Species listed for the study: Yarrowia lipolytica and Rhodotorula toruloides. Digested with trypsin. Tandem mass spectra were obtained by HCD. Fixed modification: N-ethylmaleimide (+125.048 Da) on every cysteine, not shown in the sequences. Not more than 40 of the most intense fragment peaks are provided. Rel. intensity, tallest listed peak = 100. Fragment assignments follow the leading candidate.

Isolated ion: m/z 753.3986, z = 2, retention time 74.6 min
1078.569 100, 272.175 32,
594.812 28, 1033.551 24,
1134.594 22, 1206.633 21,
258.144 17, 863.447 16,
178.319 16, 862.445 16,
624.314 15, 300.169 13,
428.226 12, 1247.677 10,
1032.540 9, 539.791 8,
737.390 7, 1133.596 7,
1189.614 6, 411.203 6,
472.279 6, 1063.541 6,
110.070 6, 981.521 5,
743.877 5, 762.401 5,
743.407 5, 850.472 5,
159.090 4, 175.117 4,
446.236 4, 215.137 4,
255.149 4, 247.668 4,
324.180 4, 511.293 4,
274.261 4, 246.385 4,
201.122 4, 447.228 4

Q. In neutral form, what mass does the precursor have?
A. 1504.783 Da [(m/z − 1.00728) × 2].

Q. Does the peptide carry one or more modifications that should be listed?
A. Modifications to report: none.

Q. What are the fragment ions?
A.
- 175.12: y1 +R
- 624.31: y5
- 737.39: y6 +I
- 850.47: y7 +L
- 981.52: y8 +M
- 1078.57: y9 +P
- 539.79: y9++
- 1206.63: y10 +Q
- 300.17: b2 +WI
- 428.23: b3 +Q
- 1189.61: y10-NH3
- 594.81: y10-H2O++
- 411.20: b3-NH3
- 272.18: a2
- 215.14: internal IT
- 159.09: imm W

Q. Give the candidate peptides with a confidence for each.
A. WIQPMLITGYQR
Match probability: 0.99

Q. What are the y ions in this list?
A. y1, y5, y6, y7, y8, y9 and y10.

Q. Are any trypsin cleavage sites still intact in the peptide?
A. Missed cleavages: none.

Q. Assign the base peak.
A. What appears at m/z 1078.569 is y9, namely the last 9 residues (PMLITGYQR), charge 1+.

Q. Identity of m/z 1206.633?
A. m/z 1206.633 represents y10, namely the last 10 residues (QPMLITGYQR), charge 1+.